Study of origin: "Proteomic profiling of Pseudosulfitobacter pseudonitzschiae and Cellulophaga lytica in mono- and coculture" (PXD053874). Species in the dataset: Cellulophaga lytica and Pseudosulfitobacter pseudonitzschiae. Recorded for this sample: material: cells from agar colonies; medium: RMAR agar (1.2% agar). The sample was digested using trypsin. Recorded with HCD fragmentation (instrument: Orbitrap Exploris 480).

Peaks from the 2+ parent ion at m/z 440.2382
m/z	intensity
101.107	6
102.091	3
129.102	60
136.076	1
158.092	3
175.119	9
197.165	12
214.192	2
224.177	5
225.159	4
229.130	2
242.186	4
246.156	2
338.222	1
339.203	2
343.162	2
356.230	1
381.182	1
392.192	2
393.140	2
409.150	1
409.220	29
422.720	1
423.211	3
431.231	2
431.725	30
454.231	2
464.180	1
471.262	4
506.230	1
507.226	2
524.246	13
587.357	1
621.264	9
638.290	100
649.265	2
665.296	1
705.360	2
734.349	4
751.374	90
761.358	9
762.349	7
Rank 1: KLNDYAR
ID confidence: 99%
Not ruled out: none found
Modifications: none
Monoisotopic mass: 878.4610 Da
Precursor mass error: +0.9 ppm
Share of listed intensity explained: 76%
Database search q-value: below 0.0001
Observed mass: 878.462 Da
Labelled peaks: a1 = 101.107 | imm Y = 136.076 | y1-17 = 158.092 | y1 = 175.119 | a2 = 214.192 | b2-18 = 224.177 | b2-17 = 225.159 | y2-17 = 229.130 | b2 = 242.186 | y2 = 246.156 | b3-18 = 338.222 | b3-17 = 339.203 | int. LND = 343.162 | b3 = 356.230 | y3-17 = 392.192 | int. NDY = 393.140 | y3 = 409.220 | prec-18^2+ = 431.231 | prec-17^2+ = 431.725 | b4-17 = 454.231 | int. NDYA = 464.180 | b4 = 471.262 | y4 = 524.246 | y5-17 = 621.264 | y5 = 638.290 | b6 = 705.360 | y6-17 = 734.349 | y6 = 751.374